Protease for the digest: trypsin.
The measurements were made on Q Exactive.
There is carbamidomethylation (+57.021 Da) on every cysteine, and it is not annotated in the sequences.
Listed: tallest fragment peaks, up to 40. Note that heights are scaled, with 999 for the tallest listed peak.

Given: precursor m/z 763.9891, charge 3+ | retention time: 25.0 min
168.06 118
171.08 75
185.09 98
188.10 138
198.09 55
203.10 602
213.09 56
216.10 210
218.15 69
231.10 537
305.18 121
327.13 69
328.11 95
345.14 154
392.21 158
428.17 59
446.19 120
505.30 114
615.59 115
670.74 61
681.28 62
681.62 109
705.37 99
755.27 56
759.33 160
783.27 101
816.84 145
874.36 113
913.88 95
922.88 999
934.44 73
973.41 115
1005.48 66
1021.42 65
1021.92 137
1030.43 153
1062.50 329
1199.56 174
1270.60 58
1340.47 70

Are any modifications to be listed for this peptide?
No reportable modification.

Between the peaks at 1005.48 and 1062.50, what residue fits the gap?
It works out to 57.02, which fits glycine (G) (residue mass 57.02).

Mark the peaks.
{"y2": 218.15, "y3": 305.18, "y4": 392.21, "y5": 505.30, "y7": 705.37, "y9": 934.44, "y10": 1005.48, "y11": 1062.50, "y12": 1199.56, "y13": 1270.60, "y15(2+)": 759.33, "y16(2+)": 816.84, "y17(2+)": 874.36, "y18(2+)": 922.88, "y19(2+)": 973.41, "y20(2+)": 1030.43, "b2": 231.10, "b3": 345.14, "b4": 446.19, "y18-18(2+)": 913.88, "y20-18(2+)": 1021.42, "y20-17(2+)": 1021.92, "b2-18": 213.09, "b3-18": 327.13, "b3-17": 328.11, "b4-18": 428.17, "b7-18": 755.27, "a2": 203.10, "int NT-28": 188.10, "int NT-18": 198.09, "int NT": 216.10}

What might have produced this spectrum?
TENTPDDSCAHGANDAELSSAK - firm